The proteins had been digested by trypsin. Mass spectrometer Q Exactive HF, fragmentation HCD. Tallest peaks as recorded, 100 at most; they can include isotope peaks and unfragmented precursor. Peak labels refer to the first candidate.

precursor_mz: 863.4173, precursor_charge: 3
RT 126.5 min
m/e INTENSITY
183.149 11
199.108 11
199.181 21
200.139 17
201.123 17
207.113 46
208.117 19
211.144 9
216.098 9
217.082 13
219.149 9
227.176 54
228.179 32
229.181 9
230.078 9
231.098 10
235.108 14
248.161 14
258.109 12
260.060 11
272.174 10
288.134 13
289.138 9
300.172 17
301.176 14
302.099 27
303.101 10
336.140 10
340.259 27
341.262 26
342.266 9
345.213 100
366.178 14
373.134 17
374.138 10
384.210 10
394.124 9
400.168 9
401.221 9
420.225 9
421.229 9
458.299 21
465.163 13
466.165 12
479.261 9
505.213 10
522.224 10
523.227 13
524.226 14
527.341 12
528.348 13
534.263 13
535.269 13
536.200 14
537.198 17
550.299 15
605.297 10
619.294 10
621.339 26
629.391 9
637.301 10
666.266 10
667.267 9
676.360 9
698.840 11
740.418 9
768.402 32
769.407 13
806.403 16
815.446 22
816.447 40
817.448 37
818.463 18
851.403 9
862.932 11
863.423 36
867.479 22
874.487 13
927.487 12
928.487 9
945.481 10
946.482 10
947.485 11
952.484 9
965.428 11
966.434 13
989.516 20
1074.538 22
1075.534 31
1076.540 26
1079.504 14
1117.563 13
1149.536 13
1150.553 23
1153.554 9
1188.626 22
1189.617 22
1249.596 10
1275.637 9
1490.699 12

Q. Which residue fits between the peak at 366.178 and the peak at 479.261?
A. That is a gap of 113.083, so it matches leucine or isoleucine (L/I) (residue mass 113.084).

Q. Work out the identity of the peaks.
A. 248.161 [y2+], 345.213 [y3+], 458.299 [y4+], 874.487 [y8+], 989.516 [y9+], 1117.563 [y10+], 1188.626 [y11+], 1275.637 [y12+], 366.178 [b3+], 479.261 [b4+], 550.299 [b5+], 621.339 [b6+], 768.402 [b7+], 867.479 [b8+], 1153.554 [b11+], 1079.504 [b10-NH3+], 201.123 [a2+], 769.407 [b7+ isotope]

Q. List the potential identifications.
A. LN(deam)HLAAFVNDGC(cam)SAQDSESLLPTK (probable)

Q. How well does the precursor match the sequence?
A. theoretical_mz=863.4148; error=+2.9 ppm.

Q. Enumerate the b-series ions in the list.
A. b3, b4, b5, b6, b7, b8 and b11.

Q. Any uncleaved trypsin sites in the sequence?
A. None.

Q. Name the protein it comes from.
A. Transmembrane protein (CELE_W05F2.3, Q9TYT8, Caenorhabditis elegans), residues 183 to 206.